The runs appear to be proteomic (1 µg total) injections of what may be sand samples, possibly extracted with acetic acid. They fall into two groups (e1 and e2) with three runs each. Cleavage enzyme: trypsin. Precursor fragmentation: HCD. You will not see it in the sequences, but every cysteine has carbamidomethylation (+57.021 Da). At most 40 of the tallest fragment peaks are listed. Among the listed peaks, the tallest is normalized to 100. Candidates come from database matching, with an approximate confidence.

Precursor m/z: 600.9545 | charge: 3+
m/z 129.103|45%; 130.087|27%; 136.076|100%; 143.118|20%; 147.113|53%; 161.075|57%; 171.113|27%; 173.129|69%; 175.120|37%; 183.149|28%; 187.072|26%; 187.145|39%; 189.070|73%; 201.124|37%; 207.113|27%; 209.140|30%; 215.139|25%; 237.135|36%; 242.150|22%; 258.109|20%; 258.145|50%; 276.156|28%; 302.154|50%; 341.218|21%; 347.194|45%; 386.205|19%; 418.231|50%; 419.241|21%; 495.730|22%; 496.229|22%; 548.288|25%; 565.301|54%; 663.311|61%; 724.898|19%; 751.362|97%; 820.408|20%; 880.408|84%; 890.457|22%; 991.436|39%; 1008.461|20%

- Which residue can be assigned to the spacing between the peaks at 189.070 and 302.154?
  The gap is 113.084, which matches leucine or isoleucine (L/I), residue mass 113.084.

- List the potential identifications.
  GMLAYSGLQEGEFAAEK (0.99)

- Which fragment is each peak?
  imm(Y) at 136.076 | y7 at 751.362 | y8 at 880.408 | b2 at 189.070 | a2 at 161.075 | y5 at 565.301 | y1 at 147.113 | b3 at 302.154 | y4 at 418.231 | y2-H2O at 258.145 | y3 at 347.194 | y1-H2O at 129.103 | y9-NH3 at 991.436 | y2 at 276.156 | int. GL at 171.113 | y1-NH3 at 130.087 | int. EG at 187.072 | y9-NH3++ at 496.229 | y9-H2O++ at 495.730 | int. LQ at 242.150 | int. GL-CO at 143.118 | int. QE at 258.109 | y9 at 1008.461 | int. SGLQ at 386.205